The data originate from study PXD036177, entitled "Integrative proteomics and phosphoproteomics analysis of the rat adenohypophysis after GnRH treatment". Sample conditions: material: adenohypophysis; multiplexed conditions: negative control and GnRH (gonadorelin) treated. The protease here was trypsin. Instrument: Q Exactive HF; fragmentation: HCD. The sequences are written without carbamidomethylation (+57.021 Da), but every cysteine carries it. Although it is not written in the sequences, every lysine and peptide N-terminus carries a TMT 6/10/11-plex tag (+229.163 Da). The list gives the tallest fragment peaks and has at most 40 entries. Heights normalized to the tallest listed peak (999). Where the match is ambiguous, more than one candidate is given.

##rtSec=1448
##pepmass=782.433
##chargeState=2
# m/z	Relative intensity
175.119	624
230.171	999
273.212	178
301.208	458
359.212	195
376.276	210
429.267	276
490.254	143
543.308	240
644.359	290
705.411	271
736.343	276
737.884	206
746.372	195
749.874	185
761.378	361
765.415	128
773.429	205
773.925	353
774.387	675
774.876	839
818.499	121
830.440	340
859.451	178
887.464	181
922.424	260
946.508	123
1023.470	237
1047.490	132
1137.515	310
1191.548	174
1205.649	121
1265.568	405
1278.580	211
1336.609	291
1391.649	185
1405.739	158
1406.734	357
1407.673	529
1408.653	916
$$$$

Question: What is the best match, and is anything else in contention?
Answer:
- EMQQLSGGQK | 99%

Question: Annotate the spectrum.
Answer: [(376.28, "y1"), (705.41, "y5"), (818.50, "y6"), (1205.65, "y9"), (359.21, "b1"), (490.25, "b2"), (746.37, "b4"), (859.45, "b5"), (773.43, "precursor-H2O(2+)"), (773.93, "precursor-NH3(2+)"), (230.17, "whole tag")]
Likely interfering peptide: AQNTWGCGSSLR, charge 2, m/z 783.39; its peaks: y1 175.12, b2 429.27, b3 543.31, b4 644.36, y7 736.34, b5 830.44, b6 887.46, y8 922.42, y9 1023.47, b7 1047.49, y10 1137.52, b9 1191.55, y11 1265.57, b10 1278.58